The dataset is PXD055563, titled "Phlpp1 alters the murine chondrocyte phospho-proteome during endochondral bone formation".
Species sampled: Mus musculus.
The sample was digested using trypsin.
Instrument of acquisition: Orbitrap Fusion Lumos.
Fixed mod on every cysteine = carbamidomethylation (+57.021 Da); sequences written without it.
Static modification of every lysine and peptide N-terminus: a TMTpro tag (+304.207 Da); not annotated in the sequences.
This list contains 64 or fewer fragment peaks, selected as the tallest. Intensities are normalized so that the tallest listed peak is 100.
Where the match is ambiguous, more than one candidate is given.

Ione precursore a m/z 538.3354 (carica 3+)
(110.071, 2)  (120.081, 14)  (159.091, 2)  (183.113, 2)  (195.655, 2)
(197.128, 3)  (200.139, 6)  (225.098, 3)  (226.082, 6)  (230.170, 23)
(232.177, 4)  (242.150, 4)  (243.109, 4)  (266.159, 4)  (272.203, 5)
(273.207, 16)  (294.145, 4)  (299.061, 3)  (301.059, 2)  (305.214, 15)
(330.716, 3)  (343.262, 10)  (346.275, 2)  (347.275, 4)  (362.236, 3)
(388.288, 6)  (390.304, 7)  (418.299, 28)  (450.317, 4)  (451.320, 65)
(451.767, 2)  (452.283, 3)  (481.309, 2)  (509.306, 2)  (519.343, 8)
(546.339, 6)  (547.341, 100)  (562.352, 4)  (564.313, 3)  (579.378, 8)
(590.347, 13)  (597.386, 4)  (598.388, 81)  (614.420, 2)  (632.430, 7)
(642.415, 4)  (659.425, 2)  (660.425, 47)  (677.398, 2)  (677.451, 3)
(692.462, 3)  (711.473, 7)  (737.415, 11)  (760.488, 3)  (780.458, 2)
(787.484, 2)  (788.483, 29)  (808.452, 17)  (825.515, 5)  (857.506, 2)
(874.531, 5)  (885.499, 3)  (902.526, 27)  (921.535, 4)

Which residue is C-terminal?
Lysine, written K.

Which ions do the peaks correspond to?
451.320 y1 +K
598.388 y2 +F
711.473 y3 +I
825.515 y4 +N
418.299 b1 +I
547.341 b2 +E
660.425 b3 +I
788.483 b4 +Q
902.526 b5 +N
642.415 b3-H2O
885.499 b5-NH3
390.304 a1
519.343 a2
632.430 a3
760.488 a4
874.531 a5
242.150 internal IQ
243.109 internal QN
120.081 F immonium
305.214 cleaved tag

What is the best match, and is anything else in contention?
IEIQNIFK
Confidence: 0.99

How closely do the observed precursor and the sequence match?
Referenced to the computed m/z of 538.3355, the error is -0.1 ppm.

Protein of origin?
BAG family molecular chaperone regulator 5 (Bag5, Q8CI32), residues 92 to 99.

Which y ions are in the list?
y1, y2, y3 and y4.

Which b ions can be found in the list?
b1, b2, b3, b4 and b5.